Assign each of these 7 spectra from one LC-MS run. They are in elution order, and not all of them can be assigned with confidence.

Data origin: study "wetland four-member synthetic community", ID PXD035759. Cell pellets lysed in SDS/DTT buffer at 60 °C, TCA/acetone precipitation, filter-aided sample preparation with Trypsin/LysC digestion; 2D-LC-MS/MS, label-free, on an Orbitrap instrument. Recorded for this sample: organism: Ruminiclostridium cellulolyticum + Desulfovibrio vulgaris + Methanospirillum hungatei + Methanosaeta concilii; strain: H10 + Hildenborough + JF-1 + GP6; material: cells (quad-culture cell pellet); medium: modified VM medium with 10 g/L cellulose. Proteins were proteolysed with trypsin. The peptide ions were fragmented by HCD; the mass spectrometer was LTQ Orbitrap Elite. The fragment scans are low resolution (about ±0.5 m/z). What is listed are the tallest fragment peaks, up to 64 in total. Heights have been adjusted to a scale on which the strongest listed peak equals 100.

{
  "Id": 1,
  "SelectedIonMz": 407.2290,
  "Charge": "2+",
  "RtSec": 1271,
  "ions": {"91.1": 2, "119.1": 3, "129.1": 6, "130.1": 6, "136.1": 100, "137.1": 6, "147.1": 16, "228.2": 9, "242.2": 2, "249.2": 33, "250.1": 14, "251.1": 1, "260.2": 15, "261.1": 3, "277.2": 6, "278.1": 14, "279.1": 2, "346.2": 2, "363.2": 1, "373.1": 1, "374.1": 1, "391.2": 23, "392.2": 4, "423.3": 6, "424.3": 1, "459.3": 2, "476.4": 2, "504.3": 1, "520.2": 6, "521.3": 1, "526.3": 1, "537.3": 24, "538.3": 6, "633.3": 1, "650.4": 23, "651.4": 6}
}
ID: TFAAYLK, probability 65% or none of these, probability 35%
Identified fragments: 147.1: y1 +K, 260.2: y2 +L, 423.3: y3 +Y, 249.2: b2 +TF, 391.2: b4 +AA, 129.1: y1-H2O, 537.3: b5-NH3, 136.1: Imm-Y, 392.2: b4 isotope, 424.3: y3 isotope, 538.3: b5-NH3 isotope

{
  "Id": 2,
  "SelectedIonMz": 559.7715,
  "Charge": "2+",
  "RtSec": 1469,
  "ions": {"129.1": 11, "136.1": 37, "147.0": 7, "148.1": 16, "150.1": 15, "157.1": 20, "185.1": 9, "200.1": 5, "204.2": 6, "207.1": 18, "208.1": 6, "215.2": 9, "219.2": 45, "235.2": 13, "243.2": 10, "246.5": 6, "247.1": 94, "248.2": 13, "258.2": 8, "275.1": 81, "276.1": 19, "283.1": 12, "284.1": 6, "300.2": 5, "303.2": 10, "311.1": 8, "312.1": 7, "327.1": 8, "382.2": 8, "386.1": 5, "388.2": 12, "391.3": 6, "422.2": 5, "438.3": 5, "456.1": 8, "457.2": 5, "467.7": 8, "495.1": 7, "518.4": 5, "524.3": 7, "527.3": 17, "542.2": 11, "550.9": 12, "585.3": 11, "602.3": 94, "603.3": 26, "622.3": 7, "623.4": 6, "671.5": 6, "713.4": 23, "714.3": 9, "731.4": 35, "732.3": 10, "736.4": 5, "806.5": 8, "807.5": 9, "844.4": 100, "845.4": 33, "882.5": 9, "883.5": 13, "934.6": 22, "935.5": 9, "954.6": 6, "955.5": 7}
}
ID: no reliable match

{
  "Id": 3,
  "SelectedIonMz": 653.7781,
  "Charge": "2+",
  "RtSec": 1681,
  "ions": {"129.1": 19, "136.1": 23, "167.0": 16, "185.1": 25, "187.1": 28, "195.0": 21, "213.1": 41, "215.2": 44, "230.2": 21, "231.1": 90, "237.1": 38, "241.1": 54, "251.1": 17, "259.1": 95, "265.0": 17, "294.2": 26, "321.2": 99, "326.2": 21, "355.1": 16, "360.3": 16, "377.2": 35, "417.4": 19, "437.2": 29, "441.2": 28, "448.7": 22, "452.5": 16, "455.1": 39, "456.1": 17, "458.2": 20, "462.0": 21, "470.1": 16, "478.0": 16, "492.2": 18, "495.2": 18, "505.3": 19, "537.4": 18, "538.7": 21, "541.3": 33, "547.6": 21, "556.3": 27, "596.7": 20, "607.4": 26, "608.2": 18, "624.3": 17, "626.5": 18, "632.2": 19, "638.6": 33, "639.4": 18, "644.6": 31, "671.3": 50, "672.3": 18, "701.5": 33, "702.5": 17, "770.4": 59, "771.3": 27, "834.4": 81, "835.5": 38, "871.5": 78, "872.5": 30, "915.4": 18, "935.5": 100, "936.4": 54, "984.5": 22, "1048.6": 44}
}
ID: EEITYDDFM[Oxidation]K, probability 99%
Monoisotopic mass: 1305.5435 Da | Bonds covered: 7 of 9 | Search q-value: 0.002 | Protein's organism: Ruminiclostridium cellulolyticum | Stretches of unproven order: M9-K10
Identified fragments: 294.2: y2 +M[Oxidation]K, 441.2: y3 +F, 556.3: y4 +D, 671.3: y5 +D, 834.4: y6 +Y, 935.5: y7 +T, 1048.6: y8 +I, 259.1: b2 +EE, 129.1: y1-H2O, 241.1: b2-H2O, 231.1: a2, 644.6: precursor-H2O++, 136.1: Imm-Y, 672.3: y5 isotope, 835.5: y6 isotope, 936.4: y7 isotope

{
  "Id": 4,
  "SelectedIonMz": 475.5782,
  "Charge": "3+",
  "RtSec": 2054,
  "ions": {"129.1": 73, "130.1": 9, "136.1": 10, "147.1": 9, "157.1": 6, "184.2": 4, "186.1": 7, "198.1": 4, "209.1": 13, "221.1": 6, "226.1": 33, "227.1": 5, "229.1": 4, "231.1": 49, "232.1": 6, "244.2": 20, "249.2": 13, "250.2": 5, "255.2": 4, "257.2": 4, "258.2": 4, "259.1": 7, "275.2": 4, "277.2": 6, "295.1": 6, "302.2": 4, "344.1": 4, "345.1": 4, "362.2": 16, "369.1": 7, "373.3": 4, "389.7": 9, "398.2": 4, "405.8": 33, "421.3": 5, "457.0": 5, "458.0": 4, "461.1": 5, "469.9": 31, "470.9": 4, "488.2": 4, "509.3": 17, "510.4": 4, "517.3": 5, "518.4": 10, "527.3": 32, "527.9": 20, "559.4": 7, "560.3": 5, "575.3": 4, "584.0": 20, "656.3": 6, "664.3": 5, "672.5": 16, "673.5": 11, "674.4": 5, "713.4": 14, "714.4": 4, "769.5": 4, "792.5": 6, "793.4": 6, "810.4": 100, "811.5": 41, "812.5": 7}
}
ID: unknown

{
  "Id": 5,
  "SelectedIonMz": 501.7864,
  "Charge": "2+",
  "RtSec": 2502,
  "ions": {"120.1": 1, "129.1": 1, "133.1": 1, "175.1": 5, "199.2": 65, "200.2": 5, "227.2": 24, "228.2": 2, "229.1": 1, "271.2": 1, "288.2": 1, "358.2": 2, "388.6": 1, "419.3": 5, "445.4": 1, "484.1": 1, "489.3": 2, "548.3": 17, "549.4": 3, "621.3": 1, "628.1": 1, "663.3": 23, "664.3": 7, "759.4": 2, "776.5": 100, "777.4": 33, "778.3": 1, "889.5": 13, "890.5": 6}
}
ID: IILDEMLR, probability 99%
Monoisotopic mass: 1001.5580 Da | Bonds covered: 7 of 7 | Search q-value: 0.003 | Protein's organism: Ruminiclostridium cellulolyticum | Stretches of unproven order: none
Identified fragments: 175.1: y1 +R, 288.2: y2 +L, 419.3: y3 +M, 548.3: y4 +E, 663.3: y5 +D, 776.5: y6 +L, 889.5: y7 +I, 227.2: b2 +II, 199.2: a2, 549.4: y4 isotope, 664.3: y5 isotope, 777.4: y6 isotope, 890.5: y7 isotope

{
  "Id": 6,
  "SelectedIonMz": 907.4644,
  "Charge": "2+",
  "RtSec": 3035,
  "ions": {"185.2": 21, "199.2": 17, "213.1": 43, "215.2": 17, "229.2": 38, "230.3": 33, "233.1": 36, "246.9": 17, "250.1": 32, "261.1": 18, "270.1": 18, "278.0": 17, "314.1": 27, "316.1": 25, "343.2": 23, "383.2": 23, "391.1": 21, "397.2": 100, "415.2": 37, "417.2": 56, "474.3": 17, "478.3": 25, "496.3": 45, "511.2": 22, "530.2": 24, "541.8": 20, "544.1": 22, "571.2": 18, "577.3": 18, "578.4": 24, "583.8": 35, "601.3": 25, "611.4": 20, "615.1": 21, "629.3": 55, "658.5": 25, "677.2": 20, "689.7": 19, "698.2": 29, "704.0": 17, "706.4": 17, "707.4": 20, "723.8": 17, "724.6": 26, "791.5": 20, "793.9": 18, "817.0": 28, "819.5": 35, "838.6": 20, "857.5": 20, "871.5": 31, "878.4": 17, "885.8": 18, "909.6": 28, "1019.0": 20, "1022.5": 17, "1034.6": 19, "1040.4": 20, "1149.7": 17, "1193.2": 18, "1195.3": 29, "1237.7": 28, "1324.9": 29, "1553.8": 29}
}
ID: FLNDSSEISYGLELVK, probability 60% or none of these, probability 40%
Identified fragments: 658.5: y6, 1237.7: y11, 1324.9: y12 +S, 1553.8: y14 +ND, 261.1: b2 +FL, 577.3: b5 +NDS, 229.2: y2-NH3, 233.1: a2

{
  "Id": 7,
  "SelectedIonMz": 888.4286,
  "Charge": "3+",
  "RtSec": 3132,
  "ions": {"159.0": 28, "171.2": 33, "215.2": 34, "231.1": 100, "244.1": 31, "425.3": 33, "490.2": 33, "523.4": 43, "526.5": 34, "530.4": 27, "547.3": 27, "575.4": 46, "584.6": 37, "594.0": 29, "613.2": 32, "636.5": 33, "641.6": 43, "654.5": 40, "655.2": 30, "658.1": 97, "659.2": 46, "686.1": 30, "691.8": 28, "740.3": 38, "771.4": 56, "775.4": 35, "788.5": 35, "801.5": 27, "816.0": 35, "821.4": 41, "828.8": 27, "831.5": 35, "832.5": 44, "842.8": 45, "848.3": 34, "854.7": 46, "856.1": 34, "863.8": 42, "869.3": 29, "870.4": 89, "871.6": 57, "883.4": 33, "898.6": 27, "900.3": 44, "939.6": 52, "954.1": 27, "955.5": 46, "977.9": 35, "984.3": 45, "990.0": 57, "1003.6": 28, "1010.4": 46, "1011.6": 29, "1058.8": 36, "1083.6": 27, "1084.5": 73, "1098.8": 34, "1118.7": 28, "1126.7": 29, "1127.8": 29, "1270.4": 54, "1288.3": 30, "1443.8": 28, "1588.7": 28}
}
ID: not identified